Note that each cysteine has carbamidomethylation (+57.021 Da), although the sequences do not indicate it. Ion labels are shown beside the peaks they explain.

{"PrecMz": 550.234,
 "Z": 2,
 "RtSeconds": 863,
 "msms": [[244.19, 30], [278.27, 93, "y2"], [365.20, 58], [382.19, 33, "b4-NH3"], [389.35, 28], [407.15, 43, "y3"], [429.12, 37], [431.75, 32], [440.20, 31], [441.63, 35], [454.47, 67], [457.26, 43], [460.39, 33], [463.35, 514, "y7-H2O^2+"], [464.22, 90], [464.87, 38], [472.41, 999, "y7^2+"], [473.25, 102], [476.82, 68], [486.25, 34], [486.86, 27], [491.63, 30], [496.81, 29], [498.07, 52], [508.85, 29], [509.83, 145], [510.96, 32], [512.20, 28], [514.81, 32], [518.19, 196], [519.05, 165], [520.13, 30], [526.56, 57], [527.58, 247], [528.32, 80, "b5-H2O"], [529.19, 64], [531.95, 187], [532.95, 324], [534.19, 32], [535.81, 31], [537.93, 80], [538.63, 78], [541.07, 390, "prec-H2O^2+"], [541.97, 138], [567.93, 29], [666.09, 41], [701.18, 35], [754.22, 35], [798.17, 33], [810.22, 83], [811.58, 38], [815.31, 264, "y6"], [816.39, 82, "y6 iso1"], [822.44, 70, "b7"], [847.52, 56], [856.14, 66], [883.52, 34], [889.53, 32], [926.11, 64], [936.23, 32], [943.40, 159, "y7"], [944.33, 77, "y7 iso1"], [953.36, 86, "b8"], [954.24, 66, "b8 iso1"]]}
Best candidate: GVQNM[+15.9949]M[+15.9949]EMK
Estimated confidence: 99%
PTMs: oxidation on M5 and oxidation on M6 | Elemental formula: C42H74N12O16S3 | Calculated monoisotopic mass: 1098.4508 Da | Share of listed intensity explained: 47% | Bond coverage: 5 of 8 | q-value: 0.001 | Protein match: Elongation factor 2 (Tb10.70.2650, Q38BE4) | Position in protein: 656-664 | Order taken from the database: G1-V2, N4-M6

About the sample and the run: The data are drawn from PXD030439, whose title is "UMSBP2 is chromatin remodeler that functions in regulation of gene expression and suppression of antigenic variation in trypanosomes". Sample organism: Trypanosoma brucei. Sample conditions: material: cell lysate; treatment: affinity pull-down with TbUMSBP2 bait; extract: high-salt eluate, SDS-PAGE gel band, tryptic digest. Enzymatic digestion was performed using trypsin. MS instrument: LTQ Orbitrap | fragmentation: CID. Fragment m/z values are accurate only to about 0.5.